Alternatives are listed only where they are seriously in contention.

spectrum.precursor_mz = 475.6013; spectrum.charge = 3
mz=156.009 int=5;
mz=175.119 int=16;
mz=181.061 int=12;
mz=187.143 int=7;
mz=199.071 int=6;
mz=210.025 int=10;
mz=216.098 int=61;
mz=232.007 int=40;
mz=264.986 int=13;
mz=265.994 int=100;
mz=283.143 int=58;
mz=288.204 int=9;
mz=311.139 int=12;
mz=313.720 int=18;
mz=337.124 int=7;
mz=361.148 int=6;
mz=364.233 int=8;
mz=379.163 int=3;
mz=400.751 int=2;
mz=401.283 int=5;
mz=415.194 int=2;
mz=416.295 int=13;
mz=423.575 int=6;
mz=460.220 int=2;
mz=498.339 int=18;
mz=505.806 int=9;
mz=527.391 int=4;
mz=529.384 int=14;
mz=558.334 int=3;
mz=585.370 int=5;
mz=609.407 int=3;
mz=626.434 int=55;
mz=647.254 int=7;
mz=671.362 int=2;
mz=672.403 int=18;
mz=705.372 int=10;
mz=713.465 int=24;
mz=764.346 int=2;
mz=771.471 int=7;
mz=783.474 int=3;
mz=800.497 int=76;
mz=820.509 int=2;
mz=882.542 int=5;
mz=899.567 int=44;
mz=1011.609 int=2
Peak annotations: y3+ +LRK = 416.295; y4+ +L = 529.384; y5+ +P = 626.434; y5++ = 313.720; y6+ +S = 713.465; y7+ +S = 800.497; y7++ = 400.751; y8+ +V = 899.567; b2+ +FY = 311.139; y5-NH3+ = 609.407; y7-NH3+ = 783.474; y8-NH3+ = 882.542; y9-NH3++ = 505.806; a2+ = 283.143; internal SQ = 216.098; internal YSQ-H2O = 361.148; internal YSQ = 379.163
Peptide: FYSQVSSPLLRK, probability 99%
Modified residues: none
Chemical formula: C66H105N17O18
Monoisotopic mass: 1423.7823 Da
Matched intensity: 55%
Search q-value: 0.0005
Neutral mass: 1423.782 Da
Residues whose order the peaks leave open: F1-Y2, S3-Q4, L10-K12

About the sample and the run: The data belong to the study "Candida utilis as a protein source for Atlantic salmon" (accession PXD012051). This one is from Salmo salar. Sample details: material: blood plasma. Protein cleavage by trypsin. Instrument: Q Exactive.